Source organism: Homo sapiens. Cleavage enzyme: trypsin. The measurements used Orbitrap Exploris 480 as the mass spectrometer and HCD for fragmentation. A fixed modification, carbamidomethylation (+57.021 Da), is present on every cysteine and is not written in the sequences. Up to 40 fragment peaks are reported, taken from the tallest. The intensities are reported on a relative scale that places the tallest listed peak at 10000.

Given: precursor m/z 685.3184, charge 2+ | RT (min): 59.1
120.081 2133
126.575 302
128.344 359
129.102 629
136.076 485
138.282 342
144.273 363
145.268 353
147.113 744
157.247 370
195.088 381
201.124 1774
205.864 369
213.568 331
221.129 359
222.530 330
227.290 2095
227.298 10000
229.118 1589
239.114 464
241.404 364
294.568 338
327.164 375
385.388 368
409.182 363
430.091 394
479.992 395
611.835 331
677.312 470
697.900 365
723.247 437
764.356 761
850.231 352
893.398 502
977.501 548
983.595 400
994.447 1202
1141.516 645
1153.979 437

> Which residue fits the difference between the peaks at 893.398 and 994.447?
Gap of 101.049 observed, consistent with residue mass 101.048 for threonine (T).

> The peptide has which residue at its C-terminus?
The residue is lysine (K).

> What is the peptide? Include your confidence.
DLFTESWDTQK [very strong]

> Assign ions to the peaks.
imm(F): 120.081
y1-H2O: 129.102
y1: 147.113
a2: 201.124
b2: 229.118
y6: 764.356
y7: 893.398
y8: 994.447
y9: 1141.516

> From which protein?
CD226 antigen (CD226, Q15762), residues 285 to 295.

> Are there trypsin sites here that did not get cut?
No missed sites.